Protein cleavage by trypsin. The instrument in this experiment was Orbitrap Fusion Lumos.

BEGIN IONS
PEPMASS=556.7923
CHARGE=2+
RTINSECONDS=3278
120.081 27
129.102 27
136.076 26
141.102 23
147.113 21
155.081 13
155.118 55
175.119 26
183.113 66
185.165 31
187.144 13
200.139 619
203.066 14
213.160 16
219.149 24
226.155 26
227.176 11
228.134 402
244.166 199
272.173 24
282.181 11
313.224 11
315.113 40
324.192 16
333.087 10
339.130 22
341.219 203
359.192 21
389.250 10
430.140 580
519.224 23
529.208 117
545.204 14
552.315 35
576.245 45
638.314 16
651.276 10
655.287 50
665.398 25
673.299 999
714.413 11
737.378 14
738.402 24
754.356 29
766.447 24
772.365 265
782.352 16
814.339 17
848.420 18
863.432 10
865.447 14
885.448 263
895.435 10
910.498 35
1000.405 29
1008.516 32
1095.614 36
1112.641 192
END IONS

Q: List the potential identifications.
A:
- NIIVPGC[+57.0215]DPK (0.99)

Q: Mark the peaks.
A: 129.102 -> y1-H2O+ | 147.113 -> y1+ | 155.081 -> internal PG | 185.165 -> internal IV-CO | 200.139 -> a2+ | 213.160 -> internal IV | 226.155 -> y2-H2O+ | 227.176 -> internal II | 228.134 -> b2+ | 244.166 -> y2+ | 313.224 -> a3+ | 315.113 -> internal PGC[+57.0215] | 324.192 -> b3-NH3+ | 333.087 -> internal GC[+57.0215]D | 341.219 -> b3+ | 359.192 -> y3+ | 430.140 -> internal PGC[+57.0215]D | 519.224 -> y4+ | 576.245 -> y5+ | 655.287 -> y6-H2O+ | 673.299 -> y6+ | 754.356 -> y7-H2O+ | 772.365 -> y7+ | 885.448 -> y8+

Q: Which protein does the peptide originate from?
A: Cilia- and flagella-associated protein 45 (g.23214, A0A1B6EYQ0, Cuerna arida), residues 119 to 128 (not unique: other genes encoding it, 1).